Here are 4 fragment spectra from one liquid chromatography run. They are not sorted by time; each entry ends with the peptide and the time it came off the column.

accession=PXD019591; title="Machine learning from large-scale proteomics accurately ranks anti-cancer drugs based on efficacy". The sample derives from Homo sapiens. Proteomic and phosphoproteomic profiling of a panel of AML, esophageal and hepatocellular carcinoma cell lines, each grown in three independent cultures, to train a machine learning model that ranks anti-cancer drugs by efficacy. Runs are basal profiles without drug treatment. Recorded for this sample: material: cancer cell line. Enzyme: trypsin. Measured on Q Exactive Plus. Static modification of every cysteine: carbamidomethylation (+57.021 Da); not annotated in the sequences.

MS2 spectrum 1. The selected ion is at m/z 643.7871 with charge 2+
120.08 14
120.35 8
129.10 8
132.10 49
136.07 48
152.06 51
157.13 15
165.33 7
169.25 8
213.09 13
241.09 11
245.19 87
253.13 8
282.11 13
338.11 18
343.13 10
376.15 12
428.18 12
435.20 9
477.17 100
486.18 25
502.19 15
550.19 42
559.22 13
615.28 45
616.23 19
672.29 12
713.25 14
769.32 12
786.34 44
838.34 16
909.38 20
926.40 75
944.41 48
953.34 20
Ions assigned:
* 132.10 = y1
* 213.09 = int. PD
* 245.19 = y2
* 338.11 = b3
* 376.15 = int. PDY
* 550.19 = b5
* 615.28 = b6-H3PO4
* 672.29 = b7-H3PO4
* 713.25 = b6
* 786.34 = b8-H3PO4
* 944.41 = b10-H3PO4
* 953.34 = b9-H2O
Best match: LGS[Phospho]PDYGNSALL, probability 99%
tR = 67.9 min

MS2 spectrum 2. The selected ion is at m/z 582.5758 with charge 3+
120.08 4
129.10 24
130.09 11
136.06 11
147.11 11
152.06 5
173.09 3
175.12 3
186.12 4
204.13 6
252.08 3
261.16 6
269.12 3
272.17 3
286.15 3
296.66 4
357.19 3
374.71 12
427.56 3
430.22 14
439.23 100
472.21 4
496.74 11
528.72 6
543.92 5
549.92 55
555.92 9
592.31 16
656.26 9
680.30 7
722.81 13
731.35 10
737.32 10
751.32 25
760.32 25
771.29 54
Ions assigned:
* 120.08 = immonium F
* 129.10 = y1-H2O
* 130.09 = y1-NH3
* 147.11 = y1
* 173.09 = a2
* 186.12 = y2-H2O
* 204.13 = y2
* 261.16 = y3
* 286.15 = int. ER
* 296.66 = y6 2+
* 357.19 = b3
* 374.71 = y7 2+
* 430.22 = y8-H2O 2+
* 439.23 = y8 2+
* 472.21 = b4
* 496.74 = y9 2+
* 528.72 = b9-H3PO4 2+
* 549.92 = precursor-H3PO4 3+
* 592.31 = y6
* 656.26 = b6-H3PO4
* 722.81 = b13-H3PO4 2+
* 751.32 = b14-H3PO4 2+
* 771.29 = b7-H3PO4
Best match: AERDS[Phospho]DDERPSFGGK, probability 99%
tR = 28.5 min

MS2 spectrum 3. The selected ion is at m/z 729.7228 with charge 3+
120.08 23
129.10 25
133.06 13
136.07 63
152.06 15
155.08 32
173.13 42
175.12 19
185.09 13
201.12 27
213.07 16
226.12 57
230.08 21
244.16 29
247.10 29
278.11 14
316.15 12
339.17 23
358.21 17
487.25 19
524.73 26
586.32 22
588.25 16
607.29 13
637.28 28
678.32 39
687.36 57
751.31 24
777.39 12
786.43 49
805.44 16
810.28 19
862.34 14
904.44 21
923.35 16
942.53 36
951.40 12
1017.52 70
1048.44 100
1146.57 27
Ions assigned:
* 120.08 = immonium F
* 129.10 = y1-H2O
* 173.13 = a2
* 185.09 = int. PS
* 201.12 = b2
* 244.16 = y2
* 316.15 = b3
* 358.21 = y3
* 487.25 = y4
* 586.32 = y5
* 687.36 = y6
* 786.43 = y7
* 904.44 = b8
* 942.53 = y9
* 1017.52 = b9
* 1146.57 = b10
Best match: SIDFKPSEIEVGVVTVENPK, probability 99%
tR = 55.5 min

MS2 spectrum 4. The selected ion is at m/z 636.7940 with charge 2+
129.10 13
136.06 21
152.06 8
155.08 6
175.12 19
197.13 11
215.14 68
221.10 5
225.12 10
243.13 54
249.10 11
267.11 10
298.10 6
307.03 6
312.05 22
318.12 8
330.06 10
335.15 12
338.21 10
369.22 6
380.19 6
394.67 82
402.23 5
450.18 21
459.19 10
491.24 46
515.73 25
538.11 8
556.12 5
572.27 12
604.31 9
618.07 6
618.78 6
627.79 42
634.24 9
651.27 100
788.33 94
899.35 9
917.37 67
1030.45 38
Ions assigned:
* 175.12 = y1
* 215.14 = a2
* 225.12 = b2-H2O
* 243.13 = b2
* 249.10 = int. EH-H2O
* 267.11 = int. EH
* 298.10 = int. HC
* 318.12 = y2-NH3
* 335.15 = y2
* 338.21 = b3-H2O
* 380.19 = int. LEH
* 394.67 = y6 2+
* 450.18 = y7-H2O 2+
* 459.19 = y7 2+
* 491.24 = y4
* 515.73 = y8 2+
* 572.27 = y9 2+
* 604.31 = b5-H2O
* 627.79 = precursor-H2O 2+
* 634.24 = y5-NH3
* 651.27 = y5
* 788.33 = y6
* 899.35 = y7-H2O
* 917.37 = y7
* 1030.45 = y8
Best match: ELLEHCGVCR, probability 99%
tR = 32.1 min